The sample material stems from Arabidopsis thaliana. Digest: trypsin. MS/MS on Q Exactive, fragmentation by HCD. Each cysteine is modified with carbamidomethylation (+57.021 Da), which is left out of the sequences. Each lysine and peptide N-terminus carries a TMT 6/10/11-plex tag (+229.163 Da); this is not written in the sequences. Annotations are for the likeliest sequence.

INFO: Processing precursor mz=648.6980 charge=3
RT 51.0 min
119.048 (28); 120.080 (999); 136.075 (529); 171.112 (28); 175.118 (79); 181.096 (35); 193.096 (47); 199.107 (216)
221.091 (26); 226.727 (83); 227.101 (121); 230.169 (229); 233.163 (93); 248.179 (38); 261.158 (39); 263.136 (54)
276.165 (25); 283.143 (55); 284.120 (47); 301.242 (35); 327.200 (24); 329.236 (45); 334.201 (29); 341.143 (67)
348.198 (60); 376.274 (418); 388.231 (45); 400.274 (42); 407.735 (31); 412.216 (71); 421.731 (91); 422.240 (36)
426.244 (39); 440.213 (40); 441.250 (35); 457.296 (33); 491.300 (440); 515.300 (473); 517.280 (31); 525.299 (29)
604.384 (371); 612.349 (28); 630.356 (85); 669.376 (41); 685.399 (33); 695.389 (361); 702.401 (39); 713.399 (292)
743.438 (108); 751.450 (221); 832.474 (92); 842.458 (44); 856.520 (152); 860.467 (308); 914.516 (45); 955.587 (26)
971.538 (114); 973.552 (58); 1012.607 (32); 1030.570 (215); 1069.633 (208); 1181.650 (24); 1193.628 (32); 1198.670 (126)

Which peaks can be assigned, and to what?
376.274 -> y1 +K; 491.300 -> y2 +D; 604.384 -> y3 +I; 751.450 -> y4 +F; 914.516 -> y5 +Y; 971.538 -> y6 +G; 329.236 -> b1 +V; 400.274 -> b2 +A; 515.300 -> b3 +D; 612.349 -> b4 +P; 713.399 -> b5 +T; 860.467 -> b6 +F; 973.552 -> b7 +L; 1030.570 -> b8 +G; 1193.628 -> b9 +Y; 695.389 -> b5-H2O; 842.458 -> b6-H2O; 301.242 -> a1; 685.399 -> a5; 832.474 -> a6; 171.112 -> int(LG); 181.096 -> int(PT-H2O); 193.096 -> int(GY-CO); 199.107 -> int(PT); 221.091 -> int(GY); 233.163 -> int(FL-CO); 261.158 -> int(FL); 284.120 -> int(ADP); 120.080 -> immonium F; 136.075 -> immonium Y; 230.169 -> tag ion

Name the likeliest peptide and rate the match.
VADPTFLGYFIDK
Confidence: confident